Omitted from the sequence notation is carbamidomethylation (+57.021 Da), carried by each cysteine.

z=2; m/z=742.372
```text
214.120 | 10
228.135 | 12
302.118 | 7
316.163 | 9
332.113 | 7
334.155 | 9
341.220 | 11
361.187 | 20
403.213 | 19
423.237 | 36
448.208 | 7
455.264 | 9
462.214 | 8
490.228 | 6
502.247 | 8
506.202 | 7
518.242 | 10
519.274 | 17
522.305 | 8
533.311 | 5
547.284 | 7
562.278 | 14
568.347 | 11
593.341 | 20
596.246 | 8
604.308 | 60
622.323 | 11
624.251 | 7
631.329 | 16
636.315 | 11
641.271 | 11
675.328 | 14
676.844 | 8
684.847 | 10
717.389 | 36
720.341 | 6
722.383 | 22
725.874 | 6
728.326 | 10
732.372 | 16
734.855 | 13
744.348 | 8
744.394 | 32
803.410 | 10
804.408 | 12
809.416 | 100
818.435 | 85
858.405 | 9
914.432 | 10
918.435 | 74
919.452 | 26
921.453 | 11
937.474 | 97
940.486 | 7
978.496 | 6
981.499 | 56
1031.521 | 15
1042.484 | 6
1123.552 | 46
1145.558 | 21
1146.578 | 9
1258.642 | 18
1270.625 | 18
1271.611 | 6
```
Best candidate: VNFWQSEAVFTR
Estimated confidence: 0.99
Lower-ranked matches: nothing close
Precursor neutral mass: 1482.729 Da | Order not fixed by the main ion series: V1-N2, F10-R12
Identified fragments: b2 = 214.12 | b3 = 361.19 | y3 = 423.24 | internal FWQ = 462.21 | y4 = 522.31 | y9^2+ = 562.28 | y5 = 593.34 | b5 = 675.33 | y6 = 722.38 | b6-H2O = 744.35 | y7 = 809.42 | y8 = 937.47 | y9 = 1123.55 | y10 = 1270.63

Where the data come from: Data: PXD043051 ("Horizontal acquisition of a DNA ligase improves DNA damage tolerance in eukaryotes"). Taxon: Adineta vaga. Sample conditions: material: whole animal soluble protein extract. Proteins were subjected to digestion with trypsin. The peptides were measured on timsTOF Pro.